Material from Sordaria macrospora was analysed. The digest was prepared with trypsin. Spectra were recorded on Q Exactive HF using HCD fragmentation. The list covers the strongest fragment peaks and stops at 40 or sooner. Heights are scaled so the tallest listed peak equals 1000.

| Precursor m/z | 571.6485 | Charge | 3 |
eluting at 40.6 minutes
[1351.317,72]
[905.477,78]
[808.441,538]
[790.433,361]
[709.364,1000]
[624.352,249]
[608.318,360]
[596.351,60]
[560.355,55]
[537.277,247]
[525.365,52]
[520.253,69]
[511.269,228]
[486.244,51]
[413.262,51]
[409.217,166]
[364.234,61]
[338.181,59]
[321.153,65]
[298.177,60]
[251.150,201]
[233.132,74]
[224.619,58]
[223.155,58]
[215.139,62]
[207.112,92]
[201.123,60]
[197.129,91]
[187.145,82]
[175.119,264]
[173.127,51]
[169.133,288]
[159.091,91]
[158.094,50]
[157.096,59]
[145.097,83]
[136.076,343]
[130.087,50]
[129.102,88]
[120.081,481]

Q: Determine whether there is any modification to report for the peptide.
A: Yes. To report: oxidation on M1.

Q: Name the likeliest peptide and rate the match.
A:
* M[+15.9949]ILHLPSPVTAQAYR - 99%

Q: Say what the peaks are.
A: 136.08 is imm Y, 158.09 is y1-17, 173.13 is internal VT-28, 175.12 is y1, 197.13 is b2-64, 201.12 is internal VT, 223.16 is internal LH-28, 233.13 is a2, 251.15 is internal LH, 298.18 is internal LPS, 321.15 is y2-17, 338.18 is y2, 364.23 is internal ILH, 409.22 is y3, 511.27 is b4, 520.25 is y4-17, 537.28 is y4, 560.36 is b5-64, 608.32 is y5, 624.35 is b5, 709.36 is y6, 790.43 is b7-18, 808.44 is b7, 905.48 is b8

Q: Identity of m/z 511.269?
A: mz=511.269; ion=b4; description=the first 4 residues (MILH), charge 1+